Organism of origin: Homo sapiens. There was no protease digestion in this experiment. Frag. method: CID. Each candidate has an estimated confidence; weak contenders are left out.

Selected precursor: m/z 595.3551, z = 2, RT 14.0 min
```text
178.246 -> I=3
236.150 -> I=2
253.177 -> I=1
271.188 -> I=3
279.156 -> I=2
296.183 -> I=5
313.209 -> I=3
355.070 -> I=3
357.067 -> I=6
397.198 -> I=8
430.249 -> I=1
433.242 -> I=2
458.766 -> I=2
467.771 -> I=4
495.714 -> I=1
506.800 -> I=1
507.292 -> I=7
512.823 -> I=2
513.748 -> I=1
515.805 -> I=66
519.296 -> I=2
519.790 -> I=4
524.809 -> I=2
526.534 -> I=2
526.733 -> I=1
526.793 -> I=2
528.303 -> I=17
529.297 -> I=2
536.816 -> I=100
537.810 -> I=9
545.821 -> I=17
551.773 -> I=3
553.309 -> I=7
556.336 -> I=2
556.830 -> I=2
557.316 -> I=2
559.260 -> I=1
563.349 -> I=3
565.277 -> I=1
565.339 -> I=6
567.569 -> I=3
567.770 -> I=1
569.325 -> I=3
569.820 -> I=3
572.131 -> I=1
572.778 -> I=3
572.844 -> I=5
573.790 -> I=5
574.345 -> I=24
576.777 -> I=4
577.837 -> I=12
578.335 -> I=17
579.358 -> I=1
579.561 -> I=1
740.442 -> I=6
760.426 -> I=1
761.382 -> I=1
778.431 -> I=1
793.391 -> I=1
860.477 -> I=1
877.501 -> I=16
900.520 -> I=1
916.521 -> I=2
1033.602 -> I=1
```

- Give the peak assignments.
  536.816  b8++
528.303  b8-NH3++
877.501  y7+
740.442  y6+
296.183  b2-NH3+
313.209  b2+
916.521  b7+
458.766  b7++
433.242  b3-NH3+
1033.602  y8+
860.477  y7-NH3+

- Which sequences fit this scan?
  RRHPQLQRV 99%

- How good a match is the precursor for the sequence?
  Error +0.4 ppm vs. calculated m/z 595.3549.

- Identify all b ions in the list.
  b2, b7 and b8.

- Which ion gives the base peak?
  That's b8++ at m/z 536.816, in other words the first 8 residues (RRHPQLQR), charge 2+.